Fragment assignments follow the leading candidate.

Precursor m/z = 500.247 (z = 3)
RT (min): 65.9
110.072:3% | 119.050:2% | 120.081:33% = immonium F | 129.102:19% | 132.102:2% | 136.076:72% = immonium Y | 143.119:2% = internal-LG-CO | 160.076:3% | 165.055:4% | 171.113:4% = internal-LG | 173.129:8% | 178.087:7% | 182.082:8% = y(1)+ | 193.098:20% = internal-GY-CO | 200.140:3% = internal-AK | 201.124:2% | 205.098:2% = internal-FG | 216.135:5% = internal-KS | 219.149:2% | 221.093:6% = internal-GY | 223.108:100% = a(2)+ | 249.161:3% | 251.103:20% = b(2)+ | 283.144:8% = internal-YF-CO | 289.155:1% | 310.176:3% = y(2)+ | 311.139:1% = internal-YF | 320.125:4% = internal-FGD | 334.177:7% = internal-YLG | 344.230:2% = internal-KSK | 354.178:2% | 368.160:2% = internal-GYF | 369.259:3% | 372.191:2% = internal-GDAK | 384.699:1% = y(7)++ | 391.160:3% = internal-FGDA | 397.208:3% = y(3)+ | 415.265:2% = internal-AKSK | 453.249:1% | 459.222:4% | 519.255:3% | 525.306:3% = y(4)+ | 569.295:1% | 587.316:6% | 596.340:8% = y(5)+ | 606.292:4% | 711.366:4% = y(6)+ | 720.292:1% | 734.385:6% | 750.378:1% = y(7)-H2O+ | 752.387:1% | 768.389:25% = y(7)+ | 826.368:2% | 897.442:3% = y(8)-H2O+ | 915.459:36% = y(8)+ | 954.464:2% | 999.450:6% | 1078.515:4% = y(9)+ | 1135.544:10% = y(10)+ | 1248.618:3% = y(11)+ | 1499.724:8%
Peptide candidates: {"SYLGYFGDAKSKY": "99%"}
Elemental formula: C71H99N15O21 | Backbone bonds with an ion: 11 of 12 | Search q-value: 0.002 | Protein: Glutamine and serine-rich protein 1 (QSER1, Q2KHR3) | Position in protein: 1410-1422 | Species: Homo sapiens | Order not fixed by the main ion series: S1-Y2

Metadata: Taxon: Homo sapiens. The sample: extract: MHC class I immunoprecipitated peptides. Digestion: none; peptides measured without protease treatment. What were the spectra measured on? orbitrap.